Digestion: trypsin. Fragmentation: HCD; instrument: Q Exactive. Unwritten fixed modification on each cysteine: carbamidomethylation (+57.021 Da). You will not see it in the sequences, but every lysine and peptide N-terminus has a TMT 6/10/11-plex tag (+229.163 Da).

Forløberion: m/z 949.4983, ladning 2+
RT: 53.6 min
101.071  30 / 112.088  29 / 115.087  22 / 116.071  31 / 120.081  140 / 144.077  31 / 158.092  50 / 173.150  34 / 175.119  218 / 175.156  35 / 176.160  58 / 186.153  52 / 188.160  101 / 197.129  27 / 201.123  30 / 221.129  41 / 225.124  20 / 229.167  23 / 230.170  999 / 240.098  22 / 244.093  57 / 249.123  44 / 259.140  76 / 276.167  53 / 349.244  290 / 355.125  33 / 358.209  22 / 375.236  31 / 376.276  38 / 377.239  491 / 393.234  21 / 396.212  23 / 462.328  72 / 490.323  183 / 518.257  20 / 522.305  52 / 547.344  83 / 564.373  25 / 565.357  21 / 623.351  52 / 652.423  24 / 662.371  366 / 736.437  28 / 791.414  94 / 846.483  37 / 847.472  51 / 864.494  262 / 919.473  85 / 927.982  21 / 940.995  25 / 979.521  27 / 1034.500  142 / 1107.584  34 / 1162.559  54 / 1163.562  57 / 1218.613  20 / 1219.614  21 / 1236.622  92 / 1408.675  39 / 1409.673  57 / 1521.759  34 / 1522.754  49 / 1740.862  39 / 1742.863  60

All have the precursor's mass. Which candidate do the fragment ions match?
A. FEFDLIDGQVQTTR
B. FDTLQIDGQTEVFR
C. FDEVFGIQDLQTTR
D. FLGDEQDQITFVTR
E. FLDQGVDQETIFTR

Final answer: D, FLGDEQDQITFVTR.

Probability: 0.99
Fragment assignments: 230.170 intact tag; 377.239 b1; 662.371 b4; 349.244 a1; 864.494 y7; 175.119 y1; 490.323 b2; 1034.500 b7; 120.081 F immonium; 791.414 b5; 1236.622 y10; 919.473 b6; 547.344 b3; 259.140 y2-NH3; 462.328 a2; 1409.673 y12 isotope; 244.093 QD internal; 1163.562 b8 isotope; 1162.559 b8; 276.167 y2; 522.305 y4; 623.351 y5; 847.472 y7-NH3; 158.092 y1-NH3; 1522.754 y13 isotope; 249.123 TF internal; 221.129 TF-CO internal; 1408.675 y12; 846.483 y7-H2O; 1521.759 y13; 1107.584 y9; 375.236 y3; 101.071 Q immonium; 201.123 VT internal; 112.088 R-NH3 immonium; 736.437 y6; 979.521 y8; 358.209 y3-NH3; 1219.614 y10-H2O isotope; 1218.613 y10-H2O